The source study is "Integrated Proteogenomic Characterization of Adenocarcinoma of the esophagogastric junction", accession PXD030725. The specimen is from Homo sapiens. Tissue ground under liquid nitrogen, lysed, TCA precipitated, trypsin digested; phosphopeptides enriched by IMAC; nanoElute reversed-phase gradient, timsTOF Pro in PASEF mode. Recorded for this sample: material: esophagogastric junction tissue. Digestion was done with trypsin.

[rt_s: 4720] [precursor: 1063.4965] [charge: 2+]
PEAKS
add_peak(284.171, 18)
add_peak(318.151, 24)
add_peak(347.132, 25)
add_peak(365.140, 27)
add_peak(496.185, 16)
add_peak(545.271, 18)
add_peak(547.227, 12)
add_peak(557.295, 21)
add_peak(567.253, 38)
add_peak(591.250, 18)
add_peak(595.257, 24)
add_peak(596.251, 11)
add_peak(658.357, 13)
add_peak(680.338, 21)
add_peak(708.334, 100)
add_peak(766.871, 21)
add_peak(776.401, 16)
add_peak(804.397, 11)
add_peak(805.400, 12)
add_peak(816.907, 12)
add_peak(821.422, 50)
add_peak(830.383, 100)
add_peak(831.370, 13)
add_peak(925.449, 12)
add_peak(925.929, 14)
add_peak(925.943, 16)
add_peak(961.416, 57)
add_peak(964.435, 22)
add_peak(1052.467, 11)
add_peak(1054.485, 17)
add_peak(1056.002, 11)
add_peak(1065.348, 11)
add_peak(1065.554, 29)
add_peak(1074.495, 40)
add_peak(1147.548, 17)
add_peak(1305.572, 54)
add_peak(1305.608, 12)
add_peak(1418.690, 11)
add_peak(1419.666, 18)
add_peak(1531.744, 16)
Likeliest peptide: YNSMVLIC[Carbamidomethyl]ALMGSEC[Carbamidomethyl]LHK, 0.99
Modified residues: carbamidomethylation on C8 and carbamidomethylation on C15
Chemical formula: C90H148N24O27S4
Cleavages seen: 10 of 17
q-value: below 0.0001
Protein match: Rap1 GTPase-GDP dissociation stimulator 1 (RAP1GDS1, P52306)
Location: 553-570
Residues the ladder does not order: Y1-S3, C8-A9, G12-E14, C15-L16, H17-K18
Peak identities: 284.17 (y2) | 347.13 (b3-18) | 365.14 (b3) | 496.19 (b4) | 557.30 (y4) | 595.26 (b5) | 680.34 (a6) | 708.33 (b6) | 804.40 (b7-17) | 821.42 (b7) | 830.38 (y7) | 961.42 (y8) | 964.44 (b8-17) | 1054.49 (p-18^2) | 1074.50 (y9) | 1147.55 (b10-18) | 1305.57 (y11) | 1531.74 (y13)